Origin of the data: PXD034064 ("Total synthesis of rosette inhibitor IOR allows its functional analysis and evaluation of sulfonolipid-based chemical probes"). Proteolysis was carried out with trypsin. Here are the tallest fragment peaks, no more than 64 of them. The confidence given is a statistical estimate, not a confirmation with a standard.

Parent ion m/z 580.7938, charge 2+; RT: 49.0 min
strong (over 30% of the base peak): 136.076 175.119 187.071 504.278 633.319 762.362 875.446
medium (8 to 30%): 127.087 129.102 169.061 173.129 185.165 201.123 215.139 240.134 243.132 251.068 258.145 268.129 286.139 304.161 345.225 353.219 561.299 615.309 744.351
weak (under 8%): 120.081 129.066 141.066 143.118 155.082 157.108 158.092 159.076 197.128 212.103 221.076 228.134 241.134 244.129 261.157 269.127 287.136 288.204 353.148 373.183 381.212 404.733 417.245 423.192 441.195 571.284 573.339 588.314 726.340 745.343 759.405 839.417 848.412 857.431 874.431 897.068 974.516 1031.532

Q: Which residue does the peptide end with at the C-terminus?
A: Arginine (R).

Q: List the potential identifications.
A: EGVIEESLER (confidence 0.99)

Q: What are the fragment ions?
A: 157.108 y1-H2O; 158.092 y1-NH3; 159.076 a2; 169.061 b2-H2O; 173.129 SL-CO internal; 175.119 y1; 187.071 b2; 201.123 SL internal; 215.139 IE-CO internal; 243.132 IE internal; 258.145 a3; 268.129 b3-H2O; 286.139 b3; 287.136 y2-NH3; 304.161 y2; 381.212 b4-H2O; 417.245 y3; 504.278 y4; 615.309 y5-H2O; 633.319 y5; 745.343 y6-NH3; 762.362 y6; 839.417 b8-H2O; 857.431 b8; 875.446 y7; 974.516 y8; 1031.532 y9

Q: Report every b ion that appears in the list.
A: b2, b3 and b8.